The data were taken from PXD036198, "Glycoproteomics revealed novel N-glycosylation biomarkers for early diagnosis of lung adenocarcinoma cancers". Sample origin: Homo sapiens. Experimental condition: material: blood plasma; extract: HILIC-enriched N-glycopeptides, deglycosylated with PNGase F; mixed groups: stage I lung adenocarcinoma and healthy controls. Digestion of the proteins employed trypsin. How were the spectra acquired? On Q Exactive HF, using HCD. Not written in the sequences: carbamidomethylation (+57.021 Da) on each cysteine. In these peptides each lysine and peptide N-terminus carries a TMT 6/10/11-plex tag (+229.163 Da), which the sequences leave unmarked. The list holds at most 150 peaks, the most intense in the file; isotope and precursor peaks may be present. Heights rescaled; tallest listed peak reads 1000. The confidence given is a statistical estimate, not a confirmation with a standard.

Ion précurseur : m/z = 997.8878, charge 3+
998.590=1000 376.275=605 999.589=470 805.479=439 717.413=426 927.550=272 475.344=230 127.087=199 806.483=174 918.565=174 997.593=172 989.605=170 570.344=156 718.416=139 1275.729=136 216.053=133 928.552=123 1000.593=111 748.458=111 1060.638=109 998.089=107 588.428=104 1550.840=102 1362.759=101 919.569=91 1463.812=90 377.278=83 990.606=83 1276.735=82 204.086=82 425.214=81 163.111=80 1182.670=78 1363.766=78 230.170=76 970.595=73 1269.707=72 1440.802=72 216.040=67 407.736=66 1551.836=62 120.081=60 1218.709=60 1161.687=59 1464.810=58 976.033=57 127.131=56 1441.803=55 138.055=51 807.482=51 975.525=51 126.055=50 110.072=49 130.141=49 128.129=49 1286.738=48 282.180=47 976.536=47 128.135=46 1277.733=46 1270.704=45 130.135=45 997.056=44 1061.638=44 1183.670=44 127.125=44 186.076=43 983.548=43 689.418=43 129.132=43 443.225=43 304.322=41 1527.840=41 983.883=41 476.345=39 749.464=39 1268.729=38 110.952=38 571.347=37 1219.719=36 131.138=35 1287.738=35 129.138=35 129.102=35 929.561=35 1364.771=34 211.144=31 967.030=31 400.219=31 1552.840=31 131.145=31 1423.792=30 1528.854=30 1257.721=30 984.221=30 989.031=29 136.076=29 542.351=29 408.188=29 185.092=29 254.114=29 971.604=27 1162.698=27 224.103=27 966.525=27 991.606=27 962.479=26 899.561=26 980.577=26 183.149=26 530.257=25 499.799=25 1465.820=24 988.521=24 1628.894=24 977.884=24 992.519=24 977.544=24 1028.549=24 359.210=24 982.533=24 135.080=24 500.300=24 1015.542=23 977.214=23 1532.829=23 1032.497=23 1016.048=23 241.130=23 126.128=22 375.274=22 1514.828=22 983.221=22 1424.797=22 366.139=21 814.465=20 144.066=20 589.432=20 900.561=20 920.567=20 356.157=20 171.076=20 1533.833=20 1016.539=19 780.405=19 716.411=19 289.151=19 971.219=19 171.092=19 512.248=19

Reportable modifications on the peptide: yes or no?
Negative.

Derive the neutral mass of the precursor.
By the relation M = (m/z − 1.00728) × 3, M is 2990.642 Da.

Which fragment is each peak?
mz,ion
376.275,y1+
475.344,y2+
588.428,y3+
748.458,y4+
805.479,y5+
918.565,y6+
989.605,y7+
1060.638,y8+
1161.687,y9+
1218.709,y10+
1275.729,y11+
1362.759,y12+
1463.812,y13+
1550.840,y14+
1257.721,y11-H2O+
1532.829,y14-H2O+
183.149,int. PL-CO
211.144,int. PL
282.180,int. PLA
120.081,immonium F
230.170,tag ion
126.128,tag reporter
127.125,tag reporter
127.131,tag reporter
128.129,tag reporter
128.135,tag reporter
129.132,tag reporter
129.138,tag reporter
130.135,tag reporter
130.141,tag reporter
131.138,tag reporter
131.145,tag reporter
377.278,y1+ 13C
476.345,y2+ 13C
589.432,y3+ 13C
749.464,y4+ 13C
806.483,y5+ 13C
807.482,y5+ 13C2
919.569,y6+ 13C
920.567,y6+ 13C2
990.606,y7+ 13C
991.606,y7+ 13C2
1061.638,y8+ 13C
1162.698,y9+ 13C
1219.719,y10+ 13C
1276.735,y11+ 13C
1277.733,y11+ 13C2
1363.766,y12+ 13C
1364.771,y12+ 13C2
1464.810,y13+ 13C
1465.820,y13+ 13C2
1533.833,y14-H2O+ 13C
1551.836,y14+ 13C
1552.840,y14+ 13C2

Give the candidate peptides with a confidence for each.
PSVFPLAPCSRSTSGGTAALGCLVK
Reliability: almost certain, 99%

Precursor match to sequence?
Since the calculated m/z is 997.8769, the error works out to +11.0 ppm.

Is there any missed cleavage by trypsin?
Yes: after R11 (1 in all).

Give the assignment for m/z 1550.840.
That peak, m/z 1550.840, is y14+: the last 14 residues (STSGGTAALGCLVK), charge 1+.

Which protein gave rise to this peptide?
Immunoglobulin heavy constant gamma 3 (IGHG3, P01860), residues 6 to 30.